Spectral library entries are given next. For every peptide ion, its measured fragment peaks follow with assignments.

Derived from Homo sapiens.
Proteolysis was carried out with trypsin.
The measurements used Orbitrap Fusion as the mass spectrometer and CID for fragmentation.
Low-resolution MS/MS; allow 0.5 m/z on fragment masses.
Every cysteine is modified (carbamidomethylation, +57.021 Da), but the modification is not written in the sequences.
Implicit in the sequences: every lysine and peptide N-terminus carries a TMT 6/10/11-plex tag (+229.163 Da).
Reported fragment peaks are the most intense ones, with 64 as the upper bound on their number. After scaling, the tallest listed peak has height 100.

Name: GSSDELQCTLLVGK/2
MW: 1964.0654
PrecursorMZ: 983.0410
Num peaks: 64
376.30 15 y(1)
433.31 73 y(2) or a(3)
532.30 33 y(3)
576.29 73 b(4)
645.45 39 y(4)
705.20 56 b(5)
758.38 28 y(5)
818.31 30 b(6)
835.28 15
859.38 29 y(6)
884.03 13
892.61 34
904.82 15
919.16 14
920.31 19
928.20 29
929.31 21
930.36 13
934.12 30
934.79 14
937.01 26
937.97 15
941.79 38
942.96 20
946.22 73 b(7)
947.15 32 b(7) isotope
947.78 30
949.79 28
950.55 100
951.49 70
955.96 33
957.72 32
958.97 19
959.88 19
960.86 45
961.82 13
962.63 21
964.82 73
965.95 33
966.65 24
967.37 19
971.35 21
973.64 27
974.33 26
1019.32 30 y(7)
1106.21 17 b(8)
1123.28 22
1147.37 30 y(8)
1189.01 14
1207.22 23 b(9)
1260.48 20 y(9)
1302.46 23 b(10)-H2O
1320.44 48 b(10)
1389.68 72 y(10)
1390.66 19 y(10) isotope
1433.77 70 b(11)
1532.81 76 b(12)
1533.87 17 b(12) isotope
1589.81 17 b(13)
1806.78 26
1807.79 34
1808.74 14
1809.68 15
1810.72 24
P(correct): 0.99

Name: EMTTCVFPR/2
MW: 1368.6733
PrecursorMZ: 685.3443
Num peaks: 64
230.23 15
255.13 12 y(2)-NH3
272.19 9 y(2)
328.77 5
331.25 13 a(1)
359.25 23 b(1)
372.19 7
376.27 6
402.23 8 y(3)-NH3
419.20 7 y(3)
486.32 6
490.27 13 b(2)
518.37 5 y(4)
547.11 6
557.36 6
570.63 6
591.26 11 b(3)
618.59 5
620.23 20
627.32 8
632.00 12
639.95 35
641.58 6
649.37 7
653.30 21
654.35 15
655.43 6
657.32 10
658.55 27
663.64 100
665.71 6
667.42 25
669.14 9
670.90 7
674.42 7
676.51 54 p-H2O^2+
678.26 6 y(5)
692.32 7 b(4)
761.22 12 y(6)-H2O
771.40 5
779.24 11 y(6)
815.38 8
824.18 5 a(5)
825.42 5
852.25 24 b(5)
860.28 7
880.21 20 y(7)
881.35 7 y(7) isotope
923.34 7 a(6)
951.36 43 b(6)
1011.21 43 y(8)
1012.26 11 y(8) isotope
1098.20 47 b(7)
1099.33 12 b(7) isotope
1140.22 18
1141.34 5
1195.31 6 b(8)
1210.35 5
1211.31 28
1212.27 44
1213.29 32
1214.32 28
1215.29 28
1216.54 8
P(correct): 0.99